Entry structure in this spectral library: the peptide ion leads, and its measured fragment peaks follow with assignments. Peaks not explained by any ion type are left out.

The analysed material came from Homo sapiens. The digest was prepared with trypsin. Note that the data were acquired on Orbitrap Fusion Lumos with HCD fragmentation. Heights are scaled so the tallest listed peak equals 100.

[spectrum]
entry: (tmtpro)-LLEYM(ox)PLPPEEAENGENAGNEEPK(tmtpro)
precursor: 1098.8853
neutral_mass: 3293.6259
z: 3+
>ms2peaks
136.076 ... 14% immonium Y | 301.114 ... 3% internal-ENG | 305.214 ... 6% cleaved tag | 324.155 ... 8% internal-PPE
356.145 ... 3% internal-PEE | 390.304 ... 4% a1 | 418.299 ... 18% b1 | 451.320 ... 10% y1
453.198 ... 14% internal-PPEE | 524.235 ... 9% internal-PPEEA | 531.383 ... 16% b2 | 548.373 ... 100% y2
632.431 ... 2% a3 | 653.278 ... 11% internal-PPEEAE | 659.406 ... 10% y3-H2O | 660.425 ... 42% b3
677.416 ... 12% y3 | 788.448 ... 5% y4-H2O | 795.494 ... 6% a4 | 805.478 ... 2% b4-H2O
806.459 ... 9% y4 | 823.489 ... 46% b4 | 906.527 ... 17% b5-CH4SO | 920.501 ... 6% y5
952.513 ... 2% b5-H2O | 960.504 ... 3% y6-NH3 | 970.524 ... 58% b5 | 977.523 ... 18% y6
1003.578 ... 2% b6-CH4SO | 1048.560 ... 8% y7 | 1049.487 ... 7% y17-NH3²⁺ | 1049.985 ... 11% y17-NH3²⁺ M+1
1057.995 ... 9% y17²⁺ | 1058.496 ... 22% y17²⁺ M+1 | 1067.577 ... 5% b6 | 1116.663 ... 18% b7-CH4SO
1152.666 ... 12% a7 | 1153.670 ... 13% a7 M+1 | 1162.605 ... 7% y8 | 1180.661 ... 45% b7
1348.669 ... 4% y10 | 1462.710 ... 3% y11
Reliability: high

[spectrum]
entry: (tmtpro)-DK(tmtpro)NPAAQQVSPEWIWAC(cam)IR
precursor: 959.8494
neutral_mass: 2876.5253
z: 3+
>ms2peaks
159.092 ... 11% immonium W | 175.119 ... 10% y1 | 413.182 ... 13% internal-PEW | 420.243 ... 24% b1
448.234 ... 11% y3 | 483.799 ... 33% b3²⁺ | 519.271 ... 15% y4 | 567.844 ... 62% b5²⁺
603.362 ... 48% b6²⁺ | 667.391 ... 63% b7²⁺ | 688.323 ... 9% y5-NH3 | 705.350 ... 42% y5
731.421 ... 89% b8²⁺ | 772.440 ... 8% b9-NH3²⁺ | 780.956 ... 35% b9²⁺ | 815.460 ... 14% b10-H2O²⁺
818.436 ... 23% y6 | 824.473 ... 38% b10²⁺ | 937.520 ... 8% b12²⁺ | 938.022 ... 15% b12²⁺ M+1
966.590 ... 26% b3 | 1004.514 ... 37% y7 | 1133.554 ... 8% y8 | 1134.684 ... 12% b5
1205.721 ... 8% b6 | 1230.609 ... 100% y9 | 1317.642 ... 99% y10 | 1333.787 ... 9% b7
1416.709 ... 46% y11 | 1527.743 ... 8% y12-NH3 | 1544.763 ... 18% y12 | 1545.775 ... 22% y12 M+1
1672.833 ... 12% y13 | 1673.827 ... 15% y13 M+1 | 1743.853 ... 9% y14 | 1744.858 ... 16% y14 M+1
Reliability: high

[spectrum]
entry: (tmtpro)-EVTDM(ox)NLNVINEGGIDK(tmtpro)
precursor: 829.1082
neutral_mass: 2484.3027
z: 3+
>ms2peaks
226.082 ... 9% internal-NE-H2O | 228.134 ... 12% internal-NL | 244.092 ... 13% internal-NE | 262.085 ... 8% internal-M(ox)N
305.214 ... 14% cleaved tag | 377.112 ... 10% internal-DM(ox)N | 434.257 ... 28% b1 | 451.320 ... 81% y1
533.325 ... 42% b2 | 566.347 ... 100% y2 | 634.374 ... 41% b3 | 679.431 ... 25% y3
736.453 ... 37% y4 | 749.400 ... 61% b4 | 793.474 ... 91% y5 | 896.436 ... 29% b5
904.506 ... 15% y6-H2O | 922.516 ... 23% y6 | 946.480 ... 12% b6-CH4SO | 1010.479 ... 59% b6
1019.538 ... 10% y7-NH3 | 1036.560 ... 56% y7 | 1059.564 ... 12% b7-CH4SO | 1123.564 ... 22% b7
1149.643 ... 37% y8 | 1173.608 ... 12% b8-CH4SO | 1237.607 ... 29% b8 | 1272.679 ... 8% b9-CH4SO
1336.677 ... 17% b9 | 1449.760 ... 8% b10
Reliability: high